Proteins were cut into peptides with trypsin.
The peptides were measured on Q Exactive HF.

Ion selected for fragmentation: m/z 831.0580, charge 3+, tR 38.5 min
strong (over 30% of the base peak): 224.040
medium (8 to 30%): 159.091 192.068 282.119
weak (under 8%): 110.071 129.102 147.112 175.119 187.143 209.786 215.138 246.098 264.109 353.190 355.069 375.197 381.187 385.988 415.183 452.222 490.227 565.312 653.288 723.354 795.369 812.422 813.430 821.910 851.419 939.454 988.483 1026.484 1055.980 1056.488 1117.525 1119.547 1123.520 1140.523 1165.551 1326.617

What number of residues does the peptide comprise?
It contains 24 residues.

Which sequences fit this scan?
GSHVAIDDIEGAWNSGTKYDGGNK
Estimated confidence: 99%
Other contenders: -

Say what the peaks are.
H immonium (110.07), y1-H2O (129.10), y1 (147.11), W immonium (159.09), b3-H2O (264.11), b3 (282.12), a4 (353.19), y4 (375.20), b4 (381.19), internal AIDD (415.18), b5 (452.22), y5 (490.23), b6 (565.31), y6 (653.29), b8 (795.37), y9 (939.45), y10 (1026.48), y20++ (1055.98), y20++ iso1 (1056.49), y11-NH3 (1123.52), y11 (1140.52), b12 (1165.55), y12 (1326.62)

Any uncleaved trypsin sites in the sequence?
The chain stayed uncut after K18, which makes 1.

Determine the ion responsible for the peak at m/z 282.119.
The m/z 282.119 peak is b3, meaning the first 3 residues (GSH), charge 1+.

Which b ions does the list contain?
b3, b4, b5, b6, b8 and b12.